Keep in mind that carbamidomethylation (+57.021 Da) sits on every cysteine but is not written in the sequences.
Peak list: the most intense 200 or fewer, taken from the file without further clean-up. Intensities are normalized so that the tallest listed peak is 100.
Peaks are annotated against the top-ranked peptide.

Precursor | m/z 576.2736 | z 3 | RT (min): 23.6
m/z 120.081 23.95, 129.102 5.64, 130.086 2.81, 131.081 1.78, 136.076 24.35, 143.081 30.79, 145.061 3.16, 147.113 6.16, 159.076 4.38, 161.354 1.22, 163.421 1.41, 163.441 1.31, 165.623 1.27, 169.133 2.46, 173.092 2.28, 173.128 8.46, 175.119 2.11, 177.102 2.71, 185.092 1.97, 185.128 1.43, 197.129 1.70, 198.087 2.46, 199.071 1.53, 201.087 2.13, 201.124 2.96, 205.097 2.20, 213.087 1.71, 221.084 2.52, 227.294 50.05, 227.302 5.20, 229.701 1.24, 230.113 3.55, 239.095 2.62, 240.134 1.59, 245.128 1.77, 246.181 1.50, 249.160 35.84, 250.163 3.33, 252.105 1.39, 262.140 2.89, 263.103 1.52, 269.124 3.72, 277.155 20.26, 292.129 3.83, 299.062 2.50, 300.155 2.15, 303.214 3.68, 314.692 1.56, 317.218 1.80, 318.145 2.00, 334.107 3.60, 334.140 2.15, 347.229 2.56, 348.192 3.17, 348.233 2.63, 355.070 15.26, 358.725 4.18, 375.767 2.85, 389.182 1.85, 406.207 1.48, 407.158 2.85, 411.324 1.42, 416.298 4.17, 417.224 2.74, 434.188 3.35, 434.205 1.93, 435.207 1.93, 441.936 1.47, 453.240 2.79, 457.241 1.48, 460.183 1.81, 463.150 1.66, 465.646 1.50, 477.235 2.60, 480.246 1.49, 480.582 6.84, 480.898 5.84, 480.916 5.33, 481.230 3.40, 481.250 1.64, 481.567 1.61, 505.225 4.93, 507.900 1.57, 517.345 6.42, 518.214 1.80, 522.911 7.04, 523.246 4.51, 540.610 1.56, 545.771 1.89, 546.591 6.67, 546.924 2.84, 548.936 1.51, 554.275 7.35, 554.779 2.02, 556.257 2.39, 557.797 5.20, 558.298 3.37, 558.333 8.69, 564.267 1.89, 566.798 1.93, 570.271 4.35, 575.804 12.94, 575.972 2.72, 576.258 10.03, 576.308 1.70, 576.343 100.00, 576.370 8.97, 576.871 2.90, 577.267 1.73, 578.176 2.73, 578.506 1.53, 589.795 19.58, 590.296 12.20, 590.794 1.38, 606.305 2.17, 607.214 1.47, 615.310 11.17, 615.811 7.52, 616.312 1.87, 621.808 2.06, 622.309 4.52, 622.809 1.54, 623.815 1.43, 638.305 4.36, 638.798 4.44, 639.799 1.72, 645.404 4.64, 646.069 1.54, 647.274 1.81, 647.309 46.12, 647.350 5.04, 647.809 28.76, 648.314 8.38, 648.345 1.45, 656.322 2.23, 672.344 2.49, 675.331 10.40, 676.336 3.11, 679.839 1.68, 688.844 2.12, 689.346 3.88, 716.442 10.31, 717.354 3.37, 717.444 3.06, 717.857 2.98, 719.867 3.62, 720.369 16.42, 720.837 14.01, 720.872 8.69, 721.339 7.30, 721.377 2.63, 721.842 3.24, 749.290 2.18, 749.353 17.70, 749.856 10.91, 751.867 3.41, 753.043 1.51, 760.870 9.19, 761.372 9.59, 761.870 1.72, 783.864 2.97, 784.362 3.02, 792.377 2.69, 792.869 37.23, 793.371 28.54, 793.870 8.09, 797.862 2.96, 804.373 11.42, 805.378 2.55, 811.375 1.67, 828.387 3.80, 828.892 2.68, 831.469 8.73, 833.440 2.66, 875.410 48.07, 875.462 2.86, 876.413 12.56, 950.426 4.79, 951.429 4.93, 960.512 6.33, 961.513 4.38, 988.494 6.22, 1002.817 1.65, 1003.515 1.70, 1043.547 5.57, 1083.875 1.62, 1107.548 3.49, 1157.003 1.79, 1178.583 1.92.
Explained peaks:
y1 +K 147.113
y2 +R 303.214
y3 +L 416.298
y4 +T 517.345
y5 +Q 645.404
y6 +A 716.442
y6^2 358.725
y7 +D 831.469
y8 +E 960.512
y9 +M(ox) 1107.548
y9^2 554.275
y10 +A 1178.583
y10^2 589.795
y11^2 +N(deam) 647.309
y12^2 +F 720.837
y13^2 +G 749.353
y14^2 +S 792.869
y15^2 +A 828.387
b2 +AA 143.081
b3 +S 230.113
b5 +GF 434.205
y1-H2O 129.102
y1-NH3 130.086
y5-NH3^2 314.692
y9-CH4SO 1043.547
y10-CH4SO^2 557.797
y11-CH4SO^2 615.310
y11-H2O^2 638.305
y11-NH3^2 638.798
y12-CH4SO^2 688.844
y13-CH4SO^2 717.354
y14-CH4SO^2 760.870
y14-H2O^2 783.864
b4-H2O 269.124
b8-H2O 749.290
a5 406.207
precursor-H2O^3 570.271
internal-SGF 292.129
internal-N(deam)AM(ox) 334.107
internal-FN(deam)A 334.140
internal-SGFN(deam) 407.158
internal-N(deam)AM(ox)E 463.150
immonium F 120.081
y9^2 isotope 554.779
y10-CH4SO^2 isotope 558.298
y10^2 isotope 590.296
y10^2 2nd isotope 590.794
y11-CH4SO^2 isotope 615.811
y11-CH4SO^2 2nd isotope 616.312
y11^2 isotope 647.809
y11^2 2nd isotope 648.314
y6 isotope 717.444
y13-CH4SO^2 isotope 717.857
y12^2 isotope 721.339
y12^2 2nd isotope 721.842
y13^2 isotope 749.856
y14-CH4SO^2 isotope 761.372
y14-CH4SO^2 2nd isotope 761.870
y14-H2O^2 isotope 784.362
y14^2 isotope 793.371
y14^2 2nd isotope 793.870
y15^2 isotope 828.892
y8 isotope 961.513
Possible identities:
#1 AASGFN(deam)AM(ox)EDAQTLRK - 0.99
Monoisotopic mass: 1725.7992 Da
Precursor mass error: -0.1 ppm
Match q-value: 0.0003
Organism: Homo sapiens
Neutral mass: 1725.799 Da
Order not shown by the fragments: none

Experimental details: The sample was taken from Homo sapiens. Digestion enzyme: trypsin. Spectra were recorded on Orbitrap Exploris 480 using HCD fragmentation.